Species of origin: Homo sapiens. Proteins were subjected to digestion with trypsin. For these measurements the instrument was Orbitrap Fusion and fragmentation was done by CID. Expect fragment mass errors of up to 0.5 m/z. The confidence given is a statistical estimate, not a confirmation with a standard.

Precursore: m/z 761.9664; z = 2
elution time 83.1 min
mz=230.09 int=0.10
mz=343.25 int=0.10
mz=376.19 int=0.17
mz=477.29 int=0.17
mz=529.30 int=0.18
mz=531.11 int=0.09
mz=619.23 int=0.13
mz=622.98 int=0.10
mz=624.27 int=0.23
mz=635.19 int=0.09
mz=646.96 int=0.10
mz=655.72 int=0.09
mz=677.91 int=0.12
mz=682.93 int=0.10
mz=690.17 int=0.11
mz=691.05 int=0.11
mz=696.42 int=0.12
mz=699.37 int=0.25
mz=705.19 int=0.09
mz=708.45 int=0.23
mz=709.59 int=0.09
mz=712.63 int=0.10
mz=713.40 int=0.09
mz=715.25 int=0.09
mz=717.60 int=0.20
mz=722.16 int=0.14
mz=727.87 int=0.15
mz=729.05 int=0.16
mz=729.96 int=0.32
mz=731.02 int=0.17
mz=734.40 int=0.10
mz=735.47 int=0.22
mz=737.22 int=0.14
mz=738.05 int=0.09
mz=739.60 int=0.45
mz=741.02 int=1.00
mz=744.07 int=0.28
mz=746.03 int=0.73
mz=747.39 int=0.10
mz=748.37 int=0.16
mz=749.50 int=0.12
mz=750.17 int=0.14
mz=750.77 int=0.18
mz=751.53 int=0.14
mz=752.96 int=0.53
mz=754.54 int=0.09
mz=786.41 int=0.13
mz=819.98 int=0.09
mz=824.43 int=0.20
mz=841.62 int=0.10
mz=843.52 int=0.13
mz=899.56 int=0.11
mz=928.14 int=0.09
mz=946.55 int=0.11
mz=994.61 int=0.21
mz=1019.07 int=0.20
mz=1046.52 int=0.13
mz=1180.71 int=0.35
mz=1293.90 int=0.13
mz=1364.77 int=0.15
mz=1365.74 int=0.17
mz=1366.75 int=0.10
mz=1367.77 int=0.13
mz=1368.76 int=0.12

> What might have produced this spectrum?
(tmt)-IGEK(ac)SLFTK(tmt)
Conf.: very high
Other candidates: none

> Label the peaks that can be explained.
- b1, 343.25
- y1, 376.19
- y2, 477.29
- b3, 529.30
- y3, 624.27
- b4, 699.37
- parent-18^2, 752.96
- b5, 786.41
- y5, 824.43
- b6, 899.56
- y6, 994.61
- b7, 1046.52
- y8, 1180.71